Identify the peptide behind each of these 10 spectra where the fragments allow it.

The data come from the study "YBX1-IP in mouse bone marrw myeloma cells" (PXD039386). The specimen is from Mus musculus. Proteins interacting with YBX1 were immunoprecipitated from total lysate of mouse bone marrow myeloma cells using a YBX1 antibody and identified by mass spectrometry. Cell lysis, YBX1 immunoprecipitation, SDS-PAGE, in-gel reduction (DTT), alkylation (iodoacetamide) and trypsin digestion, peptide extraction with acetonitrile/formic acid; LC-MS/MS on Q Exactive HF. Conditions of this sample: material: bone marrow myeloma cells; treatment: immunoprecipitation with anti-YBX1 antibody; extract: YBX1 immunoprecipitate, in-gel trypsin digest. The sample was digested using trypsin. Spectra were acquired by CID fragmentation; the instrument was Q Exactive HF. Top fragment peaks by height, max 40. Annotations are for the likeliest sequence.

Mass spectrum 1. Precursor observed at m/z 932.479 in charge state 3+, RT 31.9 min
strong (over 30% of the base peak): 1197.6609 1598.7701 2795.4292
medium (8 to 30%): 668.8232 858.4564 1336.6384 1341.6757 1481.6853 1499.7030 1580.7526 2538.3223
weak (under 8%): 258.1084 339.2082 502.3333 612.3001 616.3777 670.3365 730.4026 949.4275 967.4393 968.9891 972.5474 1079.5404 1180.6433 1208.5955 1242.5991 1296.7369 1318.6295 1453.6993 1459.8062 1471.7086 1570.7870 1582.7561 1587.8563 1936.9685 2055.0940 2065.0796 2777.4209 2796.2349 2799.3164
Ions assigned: 502.3333 (y4); 616.3777 (y5); 972.5474 (y8); 1197.6609 (y10); 1296.7369 (y11); 1459.8062 (y12); 730.4026 (y12++); 1587.8563 (y13); 858.4564 (y14++); 2055.0940 (y17); 2538.3223 (y21); 258.1084 (b2); 612.3001 (b5); 967.4393 (b8); 1336.6384 (b11); 668.8232 (b11++); 1499.7030 (b12); 1598.7701 (b13); 1936.9685 (b16); 968.9891 (b16++); 1180.6433 (y10-NH3); 949.4275 (b8-H2O); 1318.6295 (b11-H2O); 1481.6853 (b12-H2O); 1580.7526 (b13-H2O); 1471.7086 (a12); 1570.7870 (a13); 2795.4292 (prec)
Call: EQPEKEPELQQYVPQLQN(+0.98)NTILR
Confidence in the match: high
Runners-up: EQPEKEPELQQYVPQLQ(+0.98)NNTILR (very low)
The doubt is over which residue is modified.
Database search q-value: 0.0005; Order taken from the database: E1-Q2, P3-K5, P7-E8, P14-Q15, Q17-N18, T20-R23

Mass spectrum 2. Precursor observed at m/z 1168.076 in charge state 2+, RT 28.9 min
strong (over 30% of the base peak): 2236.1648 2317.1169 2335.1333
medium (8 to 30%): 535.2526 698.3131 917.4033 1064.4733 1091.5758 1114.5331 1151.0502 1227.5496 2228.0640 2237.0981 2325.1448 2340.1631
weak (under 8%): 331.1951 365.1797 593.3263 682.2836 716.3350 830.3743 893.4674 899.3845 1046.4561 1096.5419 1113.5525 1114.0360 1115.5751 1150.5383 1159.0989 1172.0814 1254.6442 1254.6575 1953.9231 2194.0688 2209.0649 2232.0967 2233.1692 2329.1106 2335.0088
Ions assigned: 331.1951 (y3); 593.3263 (y5); 893.4674 (y8); 1091.5758 (y10); 1254.6442 (y11); 1953.9231 (y17); 365.1797 (b3-NH3); 716.3350 (b6-NH3); 830.3743 (b7-NH3); 917.4033 (b8-NH3); 1064.4733 (b9-NH3); 1227.5496 (b10-NH3)
Call: (+57.02)-QPVSTYNSFYPTSNVVYSPK
Confidence in the match: very low
Runners-up: n/a

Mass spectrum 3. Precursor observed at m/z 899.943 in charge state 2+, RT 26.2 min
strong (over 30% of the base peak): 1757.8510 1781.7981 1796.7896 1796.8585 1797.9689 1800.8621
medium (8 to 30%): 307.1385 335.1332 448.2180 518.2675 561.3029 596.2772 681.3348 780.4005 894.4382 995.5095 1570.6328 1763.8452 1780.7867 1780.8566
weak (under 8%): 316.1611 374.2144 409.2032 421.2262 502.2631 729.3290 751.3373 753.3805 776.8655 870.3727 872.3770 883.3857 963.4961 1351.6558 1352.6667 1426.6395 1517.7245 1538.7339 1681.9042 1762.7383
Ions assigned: 374.2144 (y3); 518.2675 (y5); 681.3348 (y6); 780.4005 (y7); 894.4382 (y8); 1351.6558 (y12); 335.1332 (b2); 448.2180 (b3); 561.3029 (b4); 307.1385 (a2); 1352.6667 (y12 iso1)
Call: (+57.02)-NYILDQTNVYGSAQR
Confidence in the match: moderate
Runners-up: n/a

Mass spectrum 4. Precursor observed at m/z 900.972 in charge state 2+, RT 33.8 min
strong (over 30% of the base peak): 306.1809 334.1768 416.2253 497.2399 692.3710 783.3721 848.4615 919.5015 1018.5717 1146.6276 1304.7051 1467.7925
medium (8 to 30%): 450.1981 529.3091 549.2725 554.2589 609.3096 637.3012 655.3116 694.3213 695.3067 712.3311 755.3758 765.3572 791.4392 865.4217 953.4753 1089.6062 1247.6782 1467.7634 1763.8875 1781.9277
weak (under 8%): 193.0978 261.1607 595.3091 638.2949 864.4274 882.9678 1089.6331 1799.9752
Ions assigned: 416.2253 (y4); 529.3091 (y5); 692.3710 (y6); 791.4392 (y7); 848.4615 (y8); 919.5015 (y9); 1018.5717 (y10); 1089.6062 (y11); 1146.6276 (y12); 1247.6782 (y13); 1304.7051 (y14); 1467.7634 (y15); 334.1768 (b2); 497.2399 (b3); 554.2589 (b4); 655.3116 (b5); 712.3311 (b6); 783.3721 (b7); 953.4753 (b9); 637.3012 (b5-H2O); 694.3213 (b6-H2O); 765.3572 (b7-H2O); 864.4274 (b8-H2O); 193.0978 (a1); 306.1809 (a2); 755.3758 (a7)
Call: (+57.02)-YLYGTGAVAGVYLPGSR
Confidence in the match: low
Runners-up: n/a

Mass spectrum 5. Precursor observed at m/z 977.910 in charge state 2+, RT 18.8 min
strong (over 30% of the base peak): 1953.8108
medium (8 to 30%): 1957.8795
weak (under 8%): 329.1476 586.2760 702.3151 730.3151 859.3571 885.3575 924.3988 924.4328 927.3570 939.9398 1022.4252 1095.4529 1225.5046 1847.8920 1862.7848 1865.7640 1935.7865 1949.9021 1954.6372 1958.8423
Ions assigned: 586.2760 (y5); 1095.4529 (y10); 885.3575 (y16++); 329.1476 (b4); 730.3151 (b7); 859.3571 (b8); 1022.4252 (b9); 702.3151 (a7); 1953.8108 (prec)
Call: SPGSSWQEYGSSDPC(+57.02)GPR at M+1
Confidence in the match: high
Runners-up: n/a
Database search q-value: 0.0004; Order taken from the database: S1-P2, G3-S4, S5-Q7, G10-D13, P14-R18

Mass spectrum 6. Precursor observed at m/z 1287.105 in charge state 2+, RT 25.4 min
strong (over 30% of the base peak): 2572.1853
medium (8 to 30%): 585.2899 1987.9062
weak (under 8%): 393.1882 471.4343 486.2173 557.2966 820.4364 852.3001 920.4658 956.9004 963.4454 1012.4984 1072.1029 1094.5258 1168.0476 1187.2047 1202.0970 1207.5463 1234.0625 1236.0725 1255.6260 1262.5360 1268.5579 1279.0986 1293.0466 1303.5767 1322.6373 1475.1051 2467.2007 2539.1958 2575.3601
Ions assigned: 1987.9062 (y18); 486.2173 (b4); 585.2899 (b5); 1012.4984 (b10); 557.2966 (a5); 2572.1853 (prec)
Call: LDQEVPGTTAGPEQATEEWETQR at M+1
Confidence in the match: low
Runners-up: n/a

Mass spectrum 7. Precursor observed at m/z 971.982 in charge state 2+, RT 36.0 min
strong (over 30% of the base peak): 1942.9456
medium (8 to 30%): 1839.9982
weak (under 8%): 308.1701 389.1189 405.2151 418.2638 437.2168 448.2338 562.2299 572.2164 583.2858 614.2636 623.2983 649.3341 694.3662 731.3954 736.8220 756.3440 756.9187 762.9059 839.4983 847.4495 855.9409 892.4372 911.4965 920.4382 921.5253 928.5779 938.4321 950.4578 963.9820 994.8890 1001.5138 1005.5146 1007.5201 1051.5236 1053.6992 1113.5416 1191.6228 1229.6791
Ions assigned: 448.2338 (y3); 892.4372 (y8); 1005.5146 (y9); 1191.6228 (y11); 308.1701 (b2); 437.2168 (b3); 623.2983 (b4); 938.4321 (b7); 1051.5236 (b8); 920.4382 (b7-H2O); 1942.9456 (prec)
Call: (+57.02)-HIEWESVLTNTAGC(+57.02)LR
Confidence in the match: very low
Runners-up: H(+57.02)IEWESVLTNTAGC(+57.02)LR (very low)
The doubt is over which residue is modified.

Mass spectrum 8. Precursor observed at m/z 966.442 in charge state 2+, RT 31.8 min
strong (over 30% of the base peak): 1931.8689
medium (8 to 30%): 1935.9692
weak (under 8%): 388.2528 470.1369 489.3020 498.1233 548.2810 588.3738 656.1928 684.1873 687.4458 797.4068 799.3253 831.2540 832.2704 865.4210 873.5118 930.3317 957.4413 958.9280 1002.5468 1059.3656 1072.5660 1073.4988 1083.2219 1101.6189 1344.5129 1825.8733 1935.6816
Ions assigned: 388.2528 (y4); 489.3020 (y5); 588.3738 (y6); 687.4458 (y7); 873.5118 (y9); 1002.5468 (y10); 1101.6189 (y11); 498.1233 (b4); 684.1873 (b6); 831.2540 (b7); 930.3317 (b8); 1059.3656 (b9); 1344.5129 (b12); 799.3253 (b15-H2O++); 656.1928 (a6); 957.4413 (prec-H2O++); 1931.8689 (prec)
Call: C(+39.99)HGC(+57.02)GEFVEGEVVTALGK
Confidence in the match: moderate
Runners-up: n/a

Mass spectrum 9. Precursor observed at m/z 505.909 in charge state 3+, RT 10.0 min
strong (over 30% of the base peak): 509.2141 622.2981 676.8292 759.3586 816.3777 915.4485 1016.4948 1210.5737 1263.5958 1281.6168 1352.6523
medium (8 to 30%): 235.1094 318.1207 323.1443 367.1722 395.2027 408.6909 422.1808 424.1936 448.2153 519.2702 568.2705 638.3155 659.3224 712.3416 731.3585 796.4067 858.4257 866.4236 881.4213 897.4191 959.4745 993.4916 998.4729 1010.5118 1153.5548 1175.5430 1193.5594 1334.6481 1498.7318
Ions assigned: 422.1808 (y3); 509.2141 (y4); 622.2981 (y5); 816.3777 (y6); 408.6909 (y6++); 915.4485 (y7); 1016.4948 (y8); 1153.5548 (y9); 1210.5737 (y10); 1281.6168 (y11); 1352.6523 (y12); 676.8292 (y12++); 235.1094 (b2); 318.1207 (y2-NH3); 568.2705 (y9-H2O++); 1193.5594 (y10-NH3); 1263.5958 (y11-H2O); 1334.6481 (y12-H2O); 367.1722 (AGHT internal); 395.2027 (TVH(+57.02) internal)
Call: YAAGHTVH(+57.02)LSSC(+57.02)R
Confidence in the match: moderate
Runners-up: n/a

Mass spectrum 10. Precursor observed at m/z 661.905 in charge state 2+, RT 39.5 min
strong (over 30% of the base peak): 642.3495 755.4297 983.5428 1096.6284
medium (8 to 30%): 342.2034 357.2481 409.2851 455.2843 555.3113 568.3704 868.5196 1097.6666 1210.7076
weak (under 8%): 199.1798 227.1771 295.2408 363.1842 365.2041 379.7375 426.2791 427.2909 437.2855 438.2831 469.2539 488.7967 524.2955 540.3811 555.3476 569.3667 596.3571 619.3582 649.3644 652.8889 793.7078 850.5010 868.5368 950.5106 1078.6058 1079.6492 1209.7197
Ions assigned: 357.2481 (y3); 426.2791 (y4); 555.3113 (y5); 642.3495 (y6); 755.4297 (y7); 868.5196 (y8); 983.5428 (y9); 1096.6284 (y10); 1209.7197 (y11); 227.1771 (b2); 455.2843 (b4); 568.3704 (b5); 850.5010 (y8-H2O); 1078.6058 (y10-H2O); 596.3571 (y11-H2O++); 199.1798 (a2); 427.2909 (a4); 540.3811 (a5); 652.8889 (prec-H2O++); 342.2034 (ILD internal)
Call: IILDLISES(-18.01)PIK
Confidence in the match: moderate
Runners-up: IILDLISE(-18.01)SPIK (very low)
The doubt is over which residue is modified.